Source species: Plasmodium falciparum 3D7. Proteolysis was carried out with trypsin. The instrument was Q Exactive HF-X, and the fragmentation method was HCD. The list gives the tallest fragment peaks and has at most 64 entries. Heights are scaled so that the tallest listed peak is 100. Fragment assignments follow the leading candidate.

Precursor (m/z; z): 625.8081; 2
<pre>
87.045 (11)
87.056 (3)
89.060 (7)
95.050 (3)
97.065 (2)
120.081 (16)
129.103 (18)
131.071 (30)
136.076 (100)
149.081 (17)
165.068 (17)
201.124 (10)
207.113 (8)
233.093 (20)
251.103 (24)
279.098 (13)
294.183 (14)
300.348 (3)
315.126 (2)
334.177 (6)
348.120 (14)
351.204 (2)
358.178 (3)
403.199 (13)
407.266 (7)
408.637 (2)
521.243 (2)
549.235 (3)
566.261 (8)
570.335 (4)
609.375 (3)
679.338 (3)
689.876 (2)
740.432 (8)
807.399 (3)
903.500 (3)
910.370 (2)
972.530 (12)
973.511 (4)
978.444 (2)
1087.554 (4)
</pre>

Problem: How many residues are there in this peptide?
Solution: Peptide length = 10 residues.

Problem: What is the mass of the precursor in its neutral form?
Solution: 1249.602 Da, found by subtracting 1.00728 from the m/z and multiplying the difference by 2.

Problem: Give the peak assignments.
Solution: 294.183 y2; 407.266 y3; 570.335 y4; 740.432 y6; 903.500 y7; 972.530 y8; 1087.554 y9; 279.098 b2; 348.120 b3; 129.103 y1-H2O; 251.103 a2; 233.093 internal-S[Dehydrated]Y; 334.177 internal-YGL; 403.199 internal-S[Dehydrated]YGL; 120.081 immonium F; 136.076 immonium Y

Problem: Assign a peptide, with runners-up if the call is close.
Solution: YDS[Dehydrated]YGLYIFK
Assignment confidence: 90%

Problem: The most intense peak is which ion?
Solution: The m/z 136.076 peak is immonium Y, meaning the immonium ion of tyrosine.